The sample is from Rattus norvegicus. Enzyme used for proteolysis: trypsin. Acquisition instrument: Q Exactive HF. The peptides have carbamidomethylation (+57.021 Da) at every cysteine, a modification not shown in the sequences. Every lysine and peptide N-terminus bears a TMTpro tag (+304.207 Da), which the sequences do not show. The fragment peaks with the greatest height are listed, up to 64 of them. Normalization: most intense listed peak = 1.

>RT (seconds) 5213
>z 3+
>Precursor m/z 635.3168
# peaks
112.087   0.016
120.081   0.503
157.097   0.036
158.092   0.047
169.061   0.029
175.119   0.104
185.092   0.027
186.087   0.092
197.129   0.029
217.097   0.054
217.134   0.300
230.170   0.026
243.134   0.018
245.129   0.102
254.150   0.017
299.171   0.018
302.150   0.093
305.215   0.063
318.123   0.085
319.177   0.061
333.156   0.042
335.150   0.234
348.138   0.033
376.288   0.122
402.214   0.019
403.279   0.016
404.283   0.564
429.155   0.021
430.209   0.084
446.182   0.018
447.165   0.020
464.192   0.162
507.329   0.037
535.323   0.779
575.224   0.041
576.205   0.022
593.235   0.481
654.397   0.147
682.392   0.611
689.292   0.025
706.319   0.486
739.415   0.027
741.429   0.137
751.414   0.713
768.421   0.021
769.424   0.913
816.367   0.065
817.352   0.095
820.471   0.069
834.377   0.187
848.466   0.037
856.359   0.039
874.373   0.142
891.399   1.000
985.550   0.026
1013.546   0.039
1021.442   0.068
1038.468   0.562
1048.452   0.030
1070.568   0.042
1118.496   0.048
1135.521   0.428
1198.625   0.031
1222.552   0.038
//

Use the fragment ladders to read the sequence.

The neutral mass calculated from the precursor m/z 635.3168 and charge 3+ is 1902.929 Da.

Series: y; read from: C-terminus; start: water plus a proton (19.018):
y1 175.119: +156.101 = R
y2 335.150: +160.031 = C(+57.02)
y3 464.192: +129.042 = E
y4 593.235: +129.043 = E
y5 706.319: +113.084 = L/I
y6 834.377: +128.058 = Q
y7 891.399: +57.022 = G
y8 1038.468: +147.069 = F
y9 1135.521: +97.053 = P
y10 1222.552: +87.031 = S
The whole peptide (MH+) lies 681.38 above the last y ion, matching an open gap

Beginning at a proton (1.007), read the b ions from the N-terminus:
b1 404.283: +403.276 = V with the terminal +304.21
b2 535.323: +131.040 = M
b3 682.392: +147.069 = F
b4 769.424: +87.032 = S
b6 1013.546: +244.122 = a gap that could be F + P, or L/I + M
b7 1070.568: +57.022 = G
b8 1198.625: +128.057 = Q

The matched sequence, VMFSPFGQIEECR, has a theoretical mass of 1902.929 Da. The mass differences alone cannot distinguish L from I.

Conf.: 99%
Fragment assignments: 112.09 R-NH3 immonium | 120.08 F immonium | 157.10 int SP-CO | 158.09 y1-NH3 | 175.12 y1 | 185.09 int SP | 186.09 int GQ | 217.13 int PF-CO | 243.13 int IE | 245.13 int PF | 299.17 int GQI | 302.15 int PFG | 305.22 tag ion | 318.12 y2-NH3 | 333.16 int FGQ | 335.15 y2 | 376.29 a1 | 404.28 b1 | 430.21 int PFGQ | 446.18 y3-H2O | 447.17 y3-NH3 | 464.19 y3 | 507.33 a2 | 535.32 b2 | 575.22 y4-H2O | 576.21 y4-NH3 | 593.24 y4 | 654.40 a3 | 682.39 b3 | 689.29 y5-NH3 | 706.32 y5 | 741.43 a4 | 751.41 b4-H2O | 769.42 b4 | 816.37 y6-H2O | 817.35 y6-NH3 | 834.38 y6 | 848.47 b5-H2O | 874.37 y7-NH3 | 891.40 y7 | 985.55 a6 | 1013.55 b6 | 1021.44 y8-NH3 | 1038.47 y8 | 1070.57 b7 | 1118.50 y9-NH3 | 1135.52 y9 | 1198.63 b8 | 1222.55 y10